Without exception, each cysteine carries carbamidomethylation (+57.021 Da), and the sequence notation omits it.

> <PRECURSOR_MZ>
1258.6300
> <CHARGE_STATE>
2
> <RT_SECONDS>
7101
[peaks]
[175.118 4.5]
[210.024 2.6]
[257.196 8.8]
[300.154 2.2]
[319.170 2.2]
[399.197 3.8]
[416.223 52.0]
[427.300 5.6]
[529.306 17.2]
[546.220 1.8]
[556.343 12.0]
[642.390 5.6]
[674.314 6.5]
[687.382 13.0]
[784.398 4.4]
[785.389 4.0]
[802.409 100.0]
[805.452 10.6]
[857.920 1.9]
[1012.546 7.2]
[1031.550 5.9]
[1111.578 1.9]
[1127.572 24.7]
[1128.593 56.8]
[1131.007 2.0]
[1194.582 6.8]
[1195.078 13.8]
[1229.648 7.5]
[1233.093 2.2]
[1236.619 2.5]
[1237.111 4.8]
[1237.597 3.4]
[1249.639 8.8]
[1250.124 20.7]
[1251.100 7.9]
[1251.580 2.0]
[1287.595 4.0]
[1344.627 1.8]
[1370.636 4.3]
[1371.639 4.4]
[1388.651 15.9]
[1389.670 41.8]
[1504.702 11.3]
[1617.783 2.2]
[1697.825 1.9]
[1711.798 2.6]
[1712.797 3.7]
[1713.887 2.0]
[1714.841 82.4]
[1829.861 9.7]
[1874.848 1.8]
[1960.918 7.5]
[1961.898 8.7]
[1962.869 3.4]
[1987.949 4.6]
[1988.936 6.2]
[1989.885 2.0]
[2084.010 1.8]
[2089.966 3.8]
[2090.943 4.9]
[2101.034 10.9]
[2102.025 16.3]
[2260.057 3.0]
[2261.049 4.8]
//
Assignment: KKGLEMDPIDCTPPEYILPGSR (prob. 99%)
Formula: C110H178N28O35S2 | Monoisotopic mass: 2515.2451 Da | Precursor mass error: +0.1 ppm | Matched intensity: 90% | Cleavages seen: 18 of 21
Ions assigned: 175.118 is y1 | 257.196 is b2 | 300.154 is GLE internal | 319.170 is y3 | 399.197 is y4-NH3 | 416.223 is y4 | 427.300 is b4 | 529.306 is y5 | 556.343 is b5 | 642.390 is y6 | 687.382 is b6 | 784.398 is b7-H2O | 785.389 is b7-NH3 | 802.409 is b7 | 805.452 is y7 | 857.920 is y15++ | 1012.546 is b9 | 1031.550 is y9 | 1111.578 is y10-NH3 | 1127.572 is b10 | 1128.593 is y10 | 1194.582 is y21++ | 1195.078 is y21++ 13C | 1229.648 is y11 | 1250.124 is prec-NH3++ | 1287.595 is b11 | 1370.636 is b12-H2O | 1371.639 is b12-NH3 | 1388.651 is b12 | 1389.670 is y12 | 1504.702 is y13 | 1617.783 is y14 | 1697.825 is y15-NH3 | 1711.798 is b15 | 1712.797 is b15 13C | 1714.841 is y15 | 1829.861 is y16 | 1874.848 is b16 | 1960.918 is y17 | 1987.949 is b17 | 1988.936 is b17 13C | 2084.010 is b18-NH3 | 2089.966 is y18 | 2101.034 is b18 | 2102.025 is b18 13C | 2260.057 is y20 | 2261.049 is y20 13C

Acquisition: Species in the dataset: Homo sapiens and Mus musculus. Proteins were proteolysed with trypsin. The instrument used was Q Exactive.